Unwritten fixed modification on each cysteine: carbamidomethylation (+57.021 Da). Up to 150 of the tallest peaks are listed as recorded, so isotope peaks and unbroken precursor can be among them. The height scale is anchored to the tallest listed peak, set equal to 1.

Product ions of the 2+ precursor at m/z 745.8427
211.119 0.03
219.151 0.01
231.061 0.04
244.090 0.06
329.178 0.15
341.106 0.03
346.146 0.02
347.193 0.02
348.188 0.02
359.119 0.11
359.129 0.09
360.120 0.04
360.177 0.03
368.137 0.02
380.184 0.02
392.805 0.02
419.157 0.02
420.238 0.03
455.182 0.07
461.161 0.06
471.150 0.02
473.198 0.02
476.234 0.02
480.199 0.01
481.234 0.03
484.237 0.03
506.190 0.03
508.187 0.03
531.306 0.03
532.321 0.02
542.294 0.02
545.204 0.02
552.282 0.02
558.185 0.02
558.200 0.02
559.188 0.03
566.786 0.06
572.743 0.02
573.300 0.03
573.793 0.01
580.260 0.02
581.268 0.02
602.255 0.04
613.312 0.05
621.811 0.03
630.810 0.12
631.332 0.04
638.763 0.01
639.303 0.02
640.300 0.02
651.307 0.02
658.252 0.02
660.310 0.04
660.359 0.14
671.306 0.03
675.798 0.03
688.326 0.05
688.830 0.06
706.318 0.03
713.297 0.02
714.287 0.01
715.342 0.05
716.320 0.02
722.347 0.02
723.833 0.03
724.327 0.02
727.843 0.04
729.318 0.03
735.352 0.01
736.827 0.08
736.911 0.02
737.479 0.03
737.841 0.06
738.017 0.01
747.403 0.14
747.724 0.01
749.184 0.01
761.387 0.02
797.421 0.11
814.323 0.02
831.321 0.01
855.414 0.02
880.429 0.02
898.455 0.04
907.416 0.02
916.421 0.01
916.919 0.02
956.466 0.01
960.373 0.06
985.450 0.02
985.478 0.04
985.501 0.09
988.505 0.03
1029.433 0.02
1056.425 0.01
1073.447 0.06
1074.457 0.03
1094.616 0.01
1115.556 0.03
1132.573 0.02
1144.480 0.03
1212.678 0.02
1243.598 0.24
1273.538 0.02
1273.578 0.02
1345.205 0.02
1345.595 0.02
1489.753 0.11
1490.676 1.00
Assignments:
y3: 347.19
y5: 531.31
y6: 660.36
y7: 797.42
y8: 898.46
y9: 985.50
y10: 1132.57
y10²⁺: 566.79
y11²⁺: 630.81
y12²⁺: 688.33
b2: 231.06
b3: 359.12
b4: 506.19
b7: 831.32
b8: 960.37
b9: 1073.45
b10: 1144.48
b10²⁺: 572.74
b11: 1273.54
y3-H2O: 329.18
y9-H2O²⁺: 484.24
y10-NH3: 1115.56
y11-NH3: 1243.60
y11-H2O²⁺: 621.81
b3-H2O: 341.11
b9-NH3: 1056.43
precursor-H2O²⁺: 736.83
precursor: 1490.68
b3 M+1: 360.12
y12²⁺ M+1: 688.83
b9 M+1: 1074.46
Putative IDs:
1. DDQFSTHEIAEAK - 99%
Precursor mass error: +1.6 ppm
Intensity explained: 56%
Backbone bonds with an ion: 11 of 12
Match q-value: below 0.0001
From protein: Uncharacterized protein (CCNA_03297, A0A0H3CCY1)
Residues: 275-287
Neutral mass: 1489.671 Da
Order taken from the database: A12-K13

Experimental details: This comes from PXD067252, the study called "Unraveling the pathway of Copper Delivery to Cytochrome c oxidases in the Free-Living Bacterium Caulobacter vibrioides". Sample: Caulobacter vibrioides NA1000. Conditions of this sample: strain: NA1000; material: whole cells. Digested with trypsin. MS instrument: timsTOF Pro.